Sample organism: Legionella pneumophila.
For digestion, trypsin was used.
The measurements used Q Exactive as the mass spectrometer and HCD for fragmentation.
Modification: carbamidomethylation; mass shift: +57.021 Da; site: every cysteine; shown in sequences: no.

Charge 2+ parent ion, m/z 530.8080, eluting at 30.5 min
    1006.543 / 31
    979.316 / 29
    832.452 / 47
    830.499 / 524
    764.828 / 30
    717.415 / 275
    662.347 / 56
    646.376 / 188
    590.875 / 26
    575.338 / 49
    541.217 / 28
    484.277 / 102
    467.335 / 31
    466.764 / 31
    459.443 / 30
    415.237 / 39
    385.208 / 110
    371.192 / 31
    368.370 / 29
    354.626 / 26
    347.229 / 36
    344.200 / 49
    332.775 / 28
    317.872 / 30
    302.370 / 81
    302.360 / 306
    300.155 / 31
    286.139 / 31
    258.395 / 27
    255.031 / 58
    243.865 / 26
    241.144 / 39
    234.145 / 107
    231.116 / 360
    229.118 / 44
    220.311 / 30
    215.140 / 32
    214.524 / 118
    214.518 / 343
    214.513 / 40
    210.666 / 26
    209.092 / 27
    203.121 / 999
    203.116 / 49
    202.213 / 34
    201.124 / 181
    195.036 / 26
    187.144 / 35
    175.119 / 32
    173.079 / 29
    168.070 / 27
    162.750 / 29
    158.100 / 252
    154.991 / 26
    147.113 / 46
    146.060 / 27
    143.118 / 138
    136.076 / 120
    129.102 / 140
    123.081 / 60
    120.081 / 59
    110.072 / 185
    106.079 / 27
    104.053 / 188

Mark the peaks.
147.113 = y(1) +K, 234.145 = y(2) +S, 347.229 = y(3) +I, 575.338 = y(5) +EV, 646.376 = y(6) +A, 717.415 = y(7) +A, 830.499 = y(8) +L, 231.116 = b(2) +MV, 344.200 = b(3) +L, 415.237 = b(4) +A, 129.102 = y(1)-H2O, 203.121 = a(2), 201.124 = IS internal, 229.118 = EV internal, 300.155 = AEV internal, 371.192 = AAEV internal, 385.208 = LAAE internal, 104.053 = imm M

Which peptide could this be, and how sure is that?
1. MVLAAEVISK (confident)

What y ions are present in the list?
y1, y2, y3, y5, y6, y7 and y8.

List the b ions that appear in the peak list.
b2, b3 and b4.

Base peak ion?
m/z 203.121 corresponds to a(2), i.e. the first 2 residues (MV), charge 1+, minus CO.

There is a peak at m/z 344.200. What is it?
That's b(3) at m/z 344.200, in other words the first 3 residues (MVL), charge 1+.